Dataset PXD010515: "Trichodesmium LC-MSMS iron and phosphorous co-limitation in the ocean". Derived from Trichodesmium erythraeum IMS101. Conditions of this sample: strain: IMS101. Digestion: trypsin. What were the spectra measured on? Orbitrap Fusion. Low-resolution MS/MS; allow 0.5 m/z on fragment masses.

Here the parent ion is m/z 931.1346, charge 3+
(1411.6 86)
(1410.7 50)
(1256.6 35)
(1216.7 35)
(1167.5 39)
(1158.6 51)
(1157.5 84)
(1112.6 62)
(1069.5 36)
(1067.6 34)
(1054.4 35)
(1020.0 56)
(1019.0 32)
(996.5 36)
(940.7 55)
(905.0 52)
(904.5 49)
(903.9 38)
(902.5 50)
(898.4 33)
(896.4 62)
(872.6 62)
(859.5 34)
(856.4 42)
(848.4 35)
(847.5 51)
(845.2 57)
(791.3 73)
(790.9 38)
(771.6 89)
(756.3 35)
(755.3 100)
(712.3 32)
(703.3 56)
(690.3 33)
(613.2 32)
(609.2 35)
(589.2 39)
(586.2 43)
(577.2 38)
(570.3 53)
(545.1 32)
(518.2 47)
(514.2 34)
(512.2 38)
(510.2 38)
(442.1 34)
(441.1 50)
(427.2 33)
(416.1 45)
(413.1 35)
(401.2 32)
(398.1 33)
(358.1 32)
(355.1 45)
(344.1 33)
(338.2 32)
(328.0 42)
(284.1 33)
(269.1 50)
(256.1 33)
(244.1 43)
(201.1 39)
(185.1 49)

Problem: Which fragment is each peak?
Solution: y6 (703.3) | y7 (859.5) | y8 (996.5) | y9 (1067.6) | y12 (1410.7) | y14^2 (791.3) | y15^2 (847.5) | y16^2 (903.9) | y18^2 (1019.0) | y19^2 (1054.4) | b3 (328.0) | b4 (441.1) | b5 (570.3) | b8 (856.4) | b17^2 (898.4) | a2 (185.1) | y13^2 or b7 (755.3)

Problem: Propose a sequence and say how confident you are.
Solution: (-17.03)-QTDLENATEIIAVDEVAHRPLMQSK (confident, 99%)

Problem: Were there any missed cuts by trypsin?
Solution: No missed sites.

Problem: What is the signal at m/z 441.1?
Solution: m/z 441.1 = b4; the first 4 residues (QTDL), charge 1+.

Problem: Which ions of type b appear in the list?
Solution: b3, b4, b5, b8 and b17.